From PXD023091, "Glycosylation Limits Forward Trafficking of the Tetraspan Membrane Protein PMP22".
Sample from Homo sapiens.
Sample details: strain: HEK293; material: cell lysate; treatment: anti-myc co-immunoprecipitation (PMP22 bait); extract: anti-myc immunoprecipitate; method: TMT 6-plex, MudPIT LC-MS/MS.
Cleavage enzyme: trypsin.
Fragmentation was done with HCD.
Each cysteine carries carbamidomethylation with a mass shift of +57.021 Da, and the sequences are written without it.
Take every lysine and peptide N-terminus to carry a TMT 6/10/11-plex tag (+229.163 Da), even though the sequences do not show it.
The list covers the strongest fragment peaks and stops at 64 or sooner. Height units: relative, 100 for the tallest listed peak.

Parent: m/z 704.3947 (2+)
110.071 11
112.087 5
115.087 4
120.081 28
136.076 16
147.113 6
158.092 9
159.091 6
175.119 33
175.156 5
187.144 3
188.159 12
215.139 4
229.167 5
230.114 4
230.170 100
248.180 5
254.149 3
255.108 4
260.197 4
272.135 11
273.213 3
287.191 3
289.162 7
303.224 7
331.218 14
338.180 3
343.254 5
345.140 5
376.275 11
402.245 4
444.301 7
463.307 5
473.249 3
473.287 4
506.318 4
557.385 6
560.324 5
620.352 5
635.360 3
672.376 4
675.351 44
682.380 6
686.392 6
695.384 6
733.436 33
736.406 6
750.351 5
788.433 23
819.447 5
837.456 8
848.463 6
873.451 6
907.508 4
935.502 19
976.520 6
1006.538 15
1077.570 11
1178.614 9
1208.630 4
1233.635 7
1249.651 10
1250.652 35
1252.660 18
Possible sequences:
- TTQDLFAINR, probability 0.99
Monoisotopic mass: 1406.7721 Da
Error: +2.0 ppm
Intensity explained: 60%
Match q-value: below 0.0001
Taxon: Homo sapiens
Neutral mass: 1406.775 Da
Explained peaks: Imm-R-NH3 112.087 | Imm-F 120.081 | y1-NH3 158.092 | y1 175.119 | int. TQ 230.114 | tag ion 230.170 | y2-NH3 272.135 | y2 289.162 | a1 303.224 | b1 331.218 | int. TQD 345.140 | y3 402.245 | y4 473.287 | b3 560.324 | y5 620.352 | b4 675.351 | precursor-H2O++ 695.384 | y6 733.436 | b5 788.433 | y7 848.463 | a6 907.508 | b6 935.502 | y8 976.520 | b7 1006.538 | y9 1077.570